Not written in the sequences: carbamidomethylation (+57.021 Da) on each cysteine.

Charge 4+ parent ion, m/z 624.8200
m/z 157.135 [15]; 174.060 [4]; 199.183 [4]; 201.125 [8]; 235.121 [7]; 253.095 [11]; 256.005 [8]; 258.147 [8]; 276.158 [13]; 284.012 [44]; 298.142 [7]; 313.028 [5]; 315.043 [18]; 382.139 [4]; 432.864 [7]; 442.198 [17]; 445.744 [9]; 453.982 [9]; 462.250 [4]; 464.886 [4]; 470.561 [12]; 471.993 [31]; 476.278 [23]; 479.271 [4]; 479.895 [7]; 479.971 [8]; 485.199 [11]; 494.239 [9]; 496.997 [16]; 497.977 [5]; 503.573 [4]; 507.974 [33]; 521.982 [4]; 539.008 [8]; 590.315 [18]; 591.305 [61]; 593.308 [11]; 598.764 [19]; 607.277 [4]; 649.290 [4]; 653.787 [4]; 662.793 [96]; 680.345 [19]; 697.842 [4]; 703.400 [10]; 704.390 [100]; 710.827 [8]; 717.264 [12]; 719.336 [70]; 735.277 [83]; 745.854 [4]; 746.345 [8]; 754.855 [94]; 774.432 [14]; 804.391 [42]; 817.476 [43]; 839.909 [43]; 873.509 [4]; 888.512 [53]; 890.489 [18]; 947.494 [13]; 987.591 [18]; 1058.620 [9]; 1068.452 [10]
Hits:
1. DHEHTDPHVQQIAVAILDSLEK picked at isotope +1 (0.90)
Chemical formula: C108H171N31O37; Observed mass: 2495.251 Da (M+1 peak); Order taken from the database: D1-H2, H4-D6, P7-H8, S19-L20, E21-K22
Ion assignments: 704.390 (y6); 662.793 (b11^2); 754.855 (b13^2); 735.277 (b6); 719.336 (b12^2); 591.305 (y5); 888.512 (y8); 839.909 (b15^2); 817.476 (y7); 804.391 (b14^2); 476.278 (y4); 598.764 (b10^2); 590.315 (internal PHVQQ); 987.591 (y9); 442.198 (b11^3); 276.158 (y2); 717.264 (b6-18); 253.095 (b2); 485.199 (b8^2); 1068.452 (b9); 703.400 (internal PHVQQI); 1058.620 (y10); 201.125 (internal SL); 710.827 (b12-17^2); 746.345 (b13-17^2); 258.147 (y2-18); 235.121 (internal PH); 479.895 (b12^3); 745.854 (b13-18^2); 653.787 (b11-18^2); 462.250 (internal PHVQ); 503.573 (b13^3); 382.139 (b3)

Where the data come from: The origin of the sample is Homo sapiens. Digestion enzyme: trypsin. Fragmentation | HCD.